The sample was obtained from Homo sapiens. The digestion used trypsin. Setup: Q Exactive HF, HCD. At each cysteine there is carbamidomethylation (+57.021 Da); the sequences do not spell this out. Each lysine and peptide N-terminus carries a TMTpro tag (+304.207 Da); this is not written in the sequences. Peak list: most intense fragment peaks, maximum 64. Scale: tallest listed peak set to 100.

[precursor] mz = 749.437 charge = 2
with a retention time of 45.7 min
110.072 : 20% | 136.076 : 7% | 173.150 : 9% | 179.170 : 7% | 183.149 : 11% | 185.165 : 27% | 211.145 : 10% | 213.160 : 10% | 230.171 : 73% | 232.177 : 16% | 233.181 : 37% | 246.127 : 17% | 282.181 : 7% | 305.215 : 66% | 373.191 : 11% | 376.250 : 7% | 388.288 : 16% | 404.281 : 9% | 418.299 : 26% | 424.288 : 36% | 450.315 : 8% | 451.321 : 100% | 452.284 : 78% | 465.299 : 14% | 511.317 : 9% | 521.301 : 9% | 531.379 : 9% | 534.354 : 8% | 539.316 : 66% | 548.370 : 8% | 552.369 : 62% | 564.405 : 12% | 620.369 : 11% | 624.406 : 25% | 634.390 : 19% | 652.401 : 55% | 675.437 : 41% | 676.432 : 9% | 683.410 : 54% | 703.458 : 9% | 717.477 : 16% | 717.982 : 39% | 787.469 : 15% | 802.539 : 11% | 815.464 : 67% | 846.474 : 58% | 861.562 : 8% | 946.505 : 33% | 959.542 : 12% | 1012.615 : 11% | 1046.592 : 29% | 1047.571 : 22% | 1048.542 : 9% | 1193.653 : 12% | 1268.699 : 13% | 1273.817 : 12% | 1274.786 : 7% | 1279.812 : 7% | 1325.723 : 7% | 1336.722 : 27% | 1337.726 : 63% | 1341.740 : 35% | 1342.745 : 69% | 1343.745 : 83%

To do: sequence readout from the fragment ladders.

The precursor m/z of 749.437 at charge 2+ translates to a neutral mass of 1496.859 Da.

Reading from the C-terminal end, the y series starts at water plus a proton (19.018):
y1 451.321: +432.303 = K(+304.21)
y2 552.369: +101.048 = T
y3 683.410: +131.041 = M
y4 846.474: +163.064 = Y
y6 1046.592: +200.118 = perhaps L/I + S, or T + V (order unknown)
Remaining mass between the last y ion and MH+: 451.27 = F with the terminal +304.21

b series, N-terminal end first, starting from the mass of a proton (1.007):
b1 452.284: +451.277 = F with the terminal +304.21
b2 539.316: +87.032 = S
b3 652.401: +113.085 = L/I
b4 815.464: +163.063 = Y
b5 946.505: +131.041 = M
Whole peptide (MH+, less water) minus the last b ion: 533.35 = perhaps K(+304.21) + T (order unknown)

Match = FSIYMTK, mass (calc.) = 1496.856 Da. Note that the steps do not separate L from I.

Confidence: 99%
Assignments:
| m/z | ion |
|---|---|
| 451.321 | y1 |
| 452.284 | b1 |
| 815.464 | b4 |
| 539.316 | b2 |
| 305.215 | whole tag |
| 552.369 | y2 |
| 846.474 | y4 |
| 652.401 | b3 |
| 683.410 | y3 |
| 424.288 | a1 |
| 946.505 | b5 |
| 1046.592 | y6 |
| 624.406 | a3 |
| 634.390 | b3-H2O |
| 787.469 | a4 |
| 511.317 | a2 |
| 521.301 | b2-H2O |
| 534.354 | y2-H2O |
| 136.076 | Y immonium |